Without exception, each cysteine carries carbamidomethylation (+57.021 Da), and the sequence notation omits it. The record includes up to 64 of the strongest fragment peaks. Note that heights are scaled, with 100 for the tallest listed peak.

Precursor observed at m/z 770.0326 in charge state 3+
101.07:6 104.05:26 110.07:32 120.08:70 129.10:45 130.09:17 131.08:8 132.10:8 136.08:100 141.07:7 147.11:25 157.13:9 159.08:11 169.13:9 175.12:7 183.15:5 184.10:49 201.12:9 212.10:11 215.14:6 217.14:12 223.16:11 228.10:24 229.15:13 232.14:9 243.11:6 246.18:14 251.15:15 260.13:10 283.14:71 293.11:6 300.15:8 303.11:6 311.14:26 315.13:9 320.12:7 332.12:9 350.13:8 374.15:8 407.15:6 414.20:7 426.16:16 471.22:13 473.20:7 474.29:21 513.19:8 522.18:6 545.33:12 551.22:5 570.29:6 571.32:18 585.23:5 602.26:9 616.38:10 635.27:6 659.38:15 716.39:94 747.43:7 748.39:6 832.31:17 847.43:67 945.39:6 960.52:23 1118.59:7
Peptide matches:
1. YFDSFGDLSSASAIMGNAK(+100.02)VK (99%)
Monoisotopic mass: 2307.0729 Da
Mass error: +1.3 ppm
Explained intensity: 69%
Backbone bonds with an ion: 14 of 20
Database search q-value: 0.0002
Assignments:
101.07 6 unassigned
104.05 26 imm M
110.07 32 unassigned
120.08 70 imm F
129.10 45 y1-H2O
130.09 17 y1-NH3
131.08 8 SA-CO internal
132.10 8 unassigned
136.08 100 imm Y
141.07 7 SA-H2O internal
147.11 25 y1
157.13 9 unassigned
159.08 11 SA internal
169.13 9 unassigned
175.12 7 unassigned
183.15 5 unassigned
184.10 49 unassigned
201.12 9 LS internal
212.10 11 unassigned
215.14 6 unassigned
217.14 12 unassigned
223.16 11 unassigned
228.10 24 unassigned
229.15 13 y2-NH3
232.14 9 unassigned
243.11 6 GNA internal
246.18 14 y2
251.15 15 unassigned
260.13 10 unassigned
283.14 71 a2
293.11 6 unassigned
300.15 8 AK(+100.02) internal
303.11 6 MGN internal
311.14 26 b2
315.13 9 unassigned
320.12 7 FGD internal
332.12 9 FDS-H2O internal
350.13 8 FDS internal
374.15 8 MGNA internal
407.15 6 unassigned
414.20 7 NAK(+100.02) internal
426.16 16 b3
471.22 13 unassigned
473.20 7 unassigned
474.29 21 y3
513.19 8 b4
522.18 6 unassigned
545.33 12 y4
551.22 5 unassigned
570.29 6 unassigned
571.32 18 unassigned
585.23 5 unassigned
602.26 9 unassigned
616.38 10 unassigned
635.27 6 unassigned
659.38 15 y5
716.39 94 y6
747.43 7 unassigned
748.39 6 unassigned
832.31 17 b7
847.43 67 y7
945.39 6 b8
960.52 23 y8
1118.59 7 y10

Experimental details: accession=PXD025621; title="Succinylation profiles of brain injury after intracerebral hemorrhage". Source species: Mus musculus. The study asks how lysine succinylation of brain proteins changes after intracerebral hemorrhage in mice. Hemorrhage was induced by collagenase injection into the left striatum, with saline-injected sham controls. Brain tissue was taken 3 days later for label-free quantitative succinylproteomics, with three biological replicates per group. Conditions of this sample: strain: C57BL/6; material: brain tissue; treatment: sham (saline injection); time: 3 days after surgery; extract: succinyllysine-enriched peptides. The enzyme used for digestion was trypsin. The instrument was Q Exactive HF, and the fragmentation method was HCD.